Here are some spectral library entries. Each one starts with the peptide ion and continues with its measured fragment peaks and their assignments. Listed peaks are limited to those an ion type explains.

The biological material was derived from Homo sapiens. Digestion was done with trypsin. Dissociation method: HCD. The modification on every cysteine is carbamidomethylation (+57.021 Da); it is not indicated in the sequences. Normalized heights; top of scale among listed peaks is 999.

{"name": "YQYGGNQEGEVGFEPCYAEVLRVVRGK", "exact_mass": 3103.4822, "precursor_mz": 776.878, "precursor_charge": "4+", "mz_array": [773.930, 940.501, 120.081, 516.289, 136.076, 292.129, 838.451, 911.984, 990.030, 102.055, 177.102, 1126.443, 1083.062, 187.071, 205.097, 147.113, 129.102, 725.404, 765.418, 645.389, 455.194, 811.333, 227.103, 1109.421, 334.140, 277.119, 931.983, 130.086, 563.855, 1282.534, 794.309, 249.123, 683.280, 274.122, 829.448, 275.102], "intensity_array": [999, 614, 356, 289, 216, 211, 187, 176, 152, 130, 124, 118, 99, 99, 98, 70, 68, 66, 63, 62, 57, 56, 55, 52, 50, 47, 47, 44, 44, 37, 37, 35, 34, 34, 33, 32], "ion": ["y13(2+)", "y16(2+)", "imm. F", "y13(3+)", "imm. Y", "b2", "y14(2+)", "y15(2+)", "y17(2+)", "imm. E", "internal GF-CO", "b10", "y19(2+)", "internal EG", "internal GF", "y1", "y1-H2O", "y12(2+)", "y13-NH3(2+)", "y11(2+)", "b3", "b7", "internal EP", "b10-NH3", "internal GFE", "internal FE", "y16-NH3(2+)", "y1-NH3", "y10(2+)", "b12", "b7-NH3", "internal FE-CO", "b6", "b2-H2O", "y14-H2O(2+)", "b2-NH3"]}
Match probability: 99%